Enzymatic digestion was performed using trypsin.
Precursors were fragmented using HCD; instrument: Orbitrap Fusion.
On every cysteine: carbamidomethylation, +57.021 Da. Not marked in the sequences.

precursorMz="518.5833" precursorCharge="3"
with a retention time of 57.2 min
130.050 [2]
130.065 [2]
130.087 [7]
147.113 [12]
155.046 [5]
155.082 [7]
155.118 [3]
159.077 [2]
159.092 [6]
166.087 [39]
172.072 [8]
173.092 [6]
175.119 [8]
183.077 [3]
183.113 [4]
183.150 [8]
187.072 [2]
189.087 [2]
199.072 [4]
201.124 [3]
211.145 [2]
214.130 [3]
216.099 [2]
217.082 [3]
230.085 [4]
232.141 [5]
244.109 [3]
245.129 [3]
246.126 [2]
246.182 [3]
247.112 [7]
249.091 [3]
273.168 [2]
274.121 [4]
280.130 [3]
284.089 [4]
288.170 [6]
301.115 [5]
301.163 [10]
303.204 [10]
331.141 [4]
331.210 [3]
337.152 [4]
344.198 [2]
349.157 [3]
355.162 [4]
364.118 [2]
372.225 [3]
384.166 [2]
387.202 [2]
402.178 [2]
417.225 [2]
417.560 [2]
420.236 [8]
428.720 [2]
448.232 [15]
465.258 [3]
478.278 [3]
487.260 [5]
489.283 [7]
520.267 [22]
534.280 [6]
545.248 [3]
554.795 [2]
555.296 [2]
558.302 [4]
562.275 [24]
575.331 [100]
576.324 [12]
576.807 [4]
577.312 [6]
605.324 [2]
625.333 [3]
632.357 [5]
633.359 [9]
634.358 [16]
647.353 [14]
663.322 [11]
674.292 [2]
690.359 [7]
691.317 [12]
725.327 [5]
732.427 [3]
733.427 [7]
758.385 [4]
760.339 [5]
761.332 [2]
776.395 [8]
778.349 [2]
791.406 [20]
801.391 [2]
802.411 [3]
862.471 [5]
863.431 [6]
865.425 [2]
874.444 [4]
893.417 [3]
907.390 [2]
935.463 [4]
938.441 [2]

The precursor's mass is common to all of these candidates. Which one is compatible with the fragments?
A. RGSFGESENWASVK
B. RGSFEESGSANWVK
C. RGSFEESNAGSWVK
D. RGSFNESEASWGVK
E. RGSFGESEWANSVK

The answer is D. b and y ions matched to peaks: 5 for A, 5 for B, 8 for C, 14 for D and 5 for E.

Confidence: 99%
Fragment annotation:
130.087,y1-NH3
147.113,y1
159.092,imm W
214.130,b2
246.182,y2
273.168,a3
301.163,b3
303.204,y3
331.141,int SWG
402.178,int ASWG
420.236,a4
448.232,b4
489.283,y4
534.280,a5
545.248,b5-NH3
558.302,y5-H2O
562.275,b5
647.353,y6
663.322,a6
674.292,b6-NH3
691.317,b6
758.385,y7-H2O
760.339,b7-H2O
776.395,y7
778.349,b7
863.431,y8
907.390,b8
Probably co-isolated: VM[+15.9949]TDPFVGR (2+), giving y1 175.119, y2 232.141, b2 247.112, y3 331.210, y4 478.278, y5 575.331, y6 690.359, y7 791.406, y8 938.441